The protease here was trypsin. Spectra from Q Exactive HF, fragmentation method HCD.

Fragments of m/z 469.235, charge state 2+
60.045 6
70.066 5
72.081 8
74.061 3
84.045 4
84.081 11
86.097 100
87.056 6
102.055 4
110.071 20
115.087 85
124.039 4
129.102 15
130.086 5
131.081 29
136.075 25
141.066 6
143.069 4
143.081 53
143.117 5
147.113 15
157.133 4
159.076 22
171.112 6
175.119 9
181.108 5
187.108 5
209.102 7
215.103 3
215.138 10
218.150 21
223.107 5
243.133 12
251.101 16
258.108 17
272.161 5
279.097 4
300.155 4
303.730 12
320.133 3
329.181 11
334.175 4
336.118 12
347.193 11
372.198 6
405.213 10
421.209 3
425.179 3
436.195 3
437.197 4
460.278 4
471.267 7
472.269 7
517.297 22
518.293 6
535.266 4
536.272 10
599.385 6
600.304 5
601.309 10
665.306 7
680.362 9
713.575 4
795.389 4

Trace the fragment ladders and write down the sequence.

At charge 2+, a precursor m/z of 469.235 gives a neutral mass of 936.455 Da.

y ladder (C-terminus first), start = water + proton (19.018):
y1 147.113: +128.095 = K
y2 218.150: +71.037 = A
y3 347.193: +129.043 = E
y4 460.278: +113.085 = L/I
y5 517.297: +57.019 = G
y6 680.362: +163.065 = Y
y7 795.389: +115.027 = D
Subtracting the last y ion from MH+: 142.07 = a mass that would fit A + A

Series: b; read from: N-terminus; start: a proton (1.007):
b2 143.081: +142.074 = a mass that would fit A + A
b3 258.108: +115.027 = D

Together the steps give {142.074}DYGLEAK, with each open stretch written as its mass. Read L as L or I.

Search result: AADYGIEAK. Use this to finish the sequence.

142.074: AA, 142.074 by calculation
Whole peptide: calculated 936.455 Da, measured 936.455.

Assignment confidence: very high, 99%
Fragment annotation: 86.097 [immonium L/I], 115.087 [a2], 143.081 [b2], 136.075 [immonium Y], 517.297 [y5], 218.150 [y2], 258.108 [b3], 251.101 [internal DY-CO], 129.102 [y1-H2O], 147.113 [y1], 243.133 [internal IE], 336.118 [internal DYG], 84.081 [immonium K-NH3], 347.193 [y3], 329.181 [y3-H2O], 215.138 [internal IE-CO], 680.362 [y6], 171.112 [internal GI], 143.117 [internal GI-CO], 130.086 [y1-NH3], 279.097 [internal DY], 795.389 [y7], 460.278 [y4], 102.055 [immonium E], 300.155 [internal GIE], 84.045 [immonium E-H2O], 334.175 [internal YGI]